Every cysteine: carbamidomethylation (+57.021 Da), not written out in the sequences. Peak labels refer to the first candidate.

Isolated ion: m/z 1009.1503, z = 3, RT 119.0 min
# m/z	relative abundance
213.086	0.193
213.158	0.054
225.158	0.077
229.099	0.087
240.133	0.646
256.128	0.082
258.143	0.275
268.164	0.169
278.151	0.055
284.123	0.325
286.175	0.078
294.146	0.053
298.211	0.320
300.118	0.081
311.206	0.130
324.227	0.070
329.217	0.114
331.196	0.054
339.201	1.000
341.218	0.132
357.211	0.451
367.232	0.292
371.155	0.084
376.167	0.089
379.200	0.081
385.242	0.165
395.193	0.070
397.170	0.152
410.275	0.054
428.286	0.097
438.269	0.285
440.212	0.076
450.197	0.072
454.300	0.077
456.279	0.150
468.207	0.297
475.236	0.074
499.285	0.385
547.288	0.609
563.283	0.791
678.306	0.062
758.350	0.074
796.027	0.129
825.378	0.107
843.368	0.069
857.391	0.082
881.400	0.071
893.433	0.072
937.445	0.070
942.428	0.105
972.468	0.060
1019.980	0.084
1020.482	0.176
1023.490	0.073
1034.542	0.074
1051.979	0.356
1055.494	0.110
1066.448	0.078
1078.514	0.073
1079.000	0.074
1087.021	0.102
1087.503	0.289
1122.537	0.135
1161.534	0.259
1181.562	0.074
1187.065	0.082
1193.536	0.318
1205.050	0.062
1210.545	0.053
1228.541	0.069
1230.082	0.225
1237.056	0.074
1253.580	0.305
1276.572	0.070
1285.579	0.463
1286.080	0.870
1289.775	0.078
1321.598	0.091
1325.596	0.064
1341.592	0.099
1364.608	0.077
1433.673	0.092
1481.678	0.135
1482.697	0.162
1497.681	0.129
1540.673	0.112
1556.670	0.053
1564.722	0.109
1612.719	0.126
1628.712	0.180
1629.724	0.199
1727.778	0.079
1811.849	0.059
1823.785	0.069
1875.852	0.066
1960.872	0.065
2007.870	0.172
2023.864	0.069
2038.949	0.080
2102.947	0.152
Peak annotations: y2+ +MK = 278.15, y3+ +T = 379.20, y5+ +PA = 547.29, y7+ +YD = 825.38, y11+ = 1325.60, y13+ +GV = 1481.68, y14+ +M(ox) = 1628.71, y15+ +V = 1727.78, y18+ +PMF = 2102.95, y18++ = 1051.98, y19++ +A = 1087.50, y21++ +PD = 1193.54, y22++ +S = 1237.06, y23++ +P = 1285.58, y25++ +SA = 1364.61, b3+ +VVV = 298.21, b4+ +S = 385.24, b5+ +A = 456.28, y14-CH4SO+ = 1564.72, y18-CH4SO+ = 2038.95, y18-CH4SO++ = 1019.98, y19-CH4SO++ = 1055.49, y21-CH4SO++ = 1161.53, y22-CH4SO++ = 1205.05, y22-NH3++ = 1228.54, y23-CH4SO++ = 1253.58, y23-H2O++ = 1276.57, b4-H2O+ = 367.23, b5-H2O+ = 438.27, a5+ = 428.29, int VSA-H2O = 240.13, int SAP = 256.13, int VSA = 258.14, int VVS-H2O = 268.16, int PDA = 284.12, int VVS = 286.18, int SPD = 300.12, int VVSA = 357.21, int SPDA = 371.16, int PMF = 376.17, int PSPD = 397.17, int PSPDA = 468.21, int PMFV = 475.24, y18-CH4SO++ isotope = 1020.48, y23++ isotope = 1286.08, y14+ isotope = 1629.72
Best candidate: VVVSAPSPDAPMFVM(ox)GVNEEKYDPATMK
How sure: 50%
Other possibilities: VVVSAPSPDAPMFVMGVNEEKYDPATM(ox)K, probability 40%; VVVSAPSPDAPM(ox)FVMGVNEEKYDPATMK, probability 10%
The peaks do not settle the modification site.

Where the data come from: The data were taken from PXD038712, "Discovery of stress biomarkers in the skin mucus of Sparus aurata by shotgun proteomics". The sample was taken from Sparus aurata. Conditions of this sample: material: skin mucus; treatment: hypoxia. Enzyme used for proteolysis: trypsin. Which instrument? Q Exactive.